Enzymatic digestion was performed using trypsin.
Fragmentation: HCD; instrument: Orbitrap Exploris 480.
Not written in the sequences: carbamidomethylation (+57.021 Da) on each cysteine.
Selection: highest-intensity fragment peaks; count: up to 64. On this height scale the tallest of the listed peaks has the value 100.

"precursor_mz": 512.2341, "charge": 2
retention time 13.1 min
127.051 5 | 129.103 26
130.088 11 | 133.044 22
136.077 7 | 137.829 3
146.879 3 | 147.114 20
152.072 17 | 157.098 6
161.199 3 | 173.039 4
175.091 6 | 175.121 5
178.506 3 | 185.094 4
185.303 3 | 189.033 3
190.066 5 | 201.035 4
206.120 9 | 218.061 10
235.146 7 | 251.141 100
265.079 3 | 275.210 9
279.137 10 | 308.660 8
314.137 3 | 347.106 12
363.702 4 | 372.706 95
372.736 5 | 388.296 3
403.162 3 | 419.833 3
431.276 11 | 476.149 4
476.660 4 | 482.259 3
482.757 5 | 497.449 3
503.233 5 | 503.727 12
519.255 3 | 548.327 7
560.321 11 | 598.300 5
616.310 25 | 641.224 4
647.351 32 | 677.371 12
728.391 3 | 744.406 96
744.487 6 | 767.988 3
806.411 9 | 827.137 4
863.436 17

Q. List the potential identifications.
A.
* CGEECLKK | 99%

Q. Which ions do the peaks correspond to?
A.
129.103: y1-H2O
130.088: y1-NH3
133.044: a1
147.114: y1
190.066: a2
218.061: b2
275.210: y2
347.106: b3
388.296: y3
476.149: b4
503.233: precursor-H2O²⁺
503.727: precursor-NH3²⁺
548.327: y4
677.371: y5
806.411: y6
863.436: y7

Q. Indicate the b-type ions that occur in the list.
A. b2, b3 and b4.